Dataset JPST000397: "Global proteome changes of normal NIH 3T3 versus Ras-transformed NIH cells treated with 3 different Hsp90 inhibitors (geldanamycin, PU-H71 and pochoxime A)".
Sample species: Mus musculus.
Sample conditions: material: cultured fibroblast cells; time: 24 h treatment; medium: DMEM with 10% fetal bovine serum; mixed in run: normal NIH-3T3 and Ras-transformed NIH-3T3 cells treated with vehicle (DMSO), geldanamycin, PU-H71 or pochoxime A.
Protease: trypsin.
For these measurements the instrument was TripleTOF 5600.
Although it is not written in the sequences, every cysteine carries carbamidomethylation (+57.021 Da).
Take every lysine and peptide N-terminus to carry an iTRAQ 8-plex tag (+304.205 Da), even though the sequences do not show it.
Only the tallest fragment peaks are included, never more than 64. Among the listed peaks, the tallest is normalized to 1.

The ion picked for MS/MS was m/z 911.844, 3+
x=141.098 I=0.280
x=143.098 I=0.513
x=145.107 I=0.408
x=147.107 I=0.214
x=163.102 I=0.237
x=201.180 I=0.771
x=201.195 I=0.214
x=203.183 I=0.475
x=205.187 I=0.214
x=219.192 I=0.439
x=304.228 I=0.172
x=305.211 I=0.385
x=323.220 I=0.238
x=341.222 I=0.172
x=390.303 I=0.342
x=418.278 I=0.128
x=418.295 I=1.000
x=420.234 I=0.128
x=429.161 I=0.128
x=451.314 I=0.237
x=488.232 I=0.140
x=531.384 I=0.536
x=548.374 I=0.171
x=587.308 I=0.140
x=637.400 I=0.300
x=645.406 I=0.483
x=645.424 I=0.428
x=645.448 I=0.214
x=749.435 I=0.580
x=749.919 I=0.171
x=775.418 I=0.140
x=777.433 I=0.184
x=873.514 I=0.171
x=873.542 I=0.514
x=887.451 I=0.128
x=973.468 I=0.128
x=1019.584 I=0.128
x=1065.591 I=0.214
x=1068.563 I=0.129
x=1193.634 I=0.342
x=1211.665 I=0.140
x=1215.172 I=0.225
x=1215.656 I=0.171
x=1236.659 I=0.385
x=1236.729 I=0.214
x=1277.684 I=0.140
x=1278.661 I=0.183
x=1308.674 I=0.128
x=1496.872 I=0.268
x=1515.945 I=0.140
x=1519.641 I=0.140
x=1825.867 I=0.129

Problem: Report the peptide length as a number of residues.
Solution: Residue count: 15.

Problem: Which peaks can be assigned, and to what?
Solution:
  451.314 y1 +K
  637.400 y2 +W
  749.435 y7 2+
  418.295 b1 +L
  531.384 b2 +I
  645.424 b3 +N
  873.542 b5 +ID
  1236.659 b8 +FTD
  390.303 a1
  341.222 int(INI)
  429.161 int(TDPD)

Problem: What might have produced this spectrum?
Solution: LINIDFTDPDESKWK (confident, 99%)

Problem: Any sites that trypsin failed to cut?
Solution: Missed cleavages: 1; C-terminal to K13.

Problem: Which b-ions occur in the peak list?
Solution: b1, b2, b3, b5 and b8.

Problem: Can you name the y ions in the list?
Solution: y1, y2 and y7.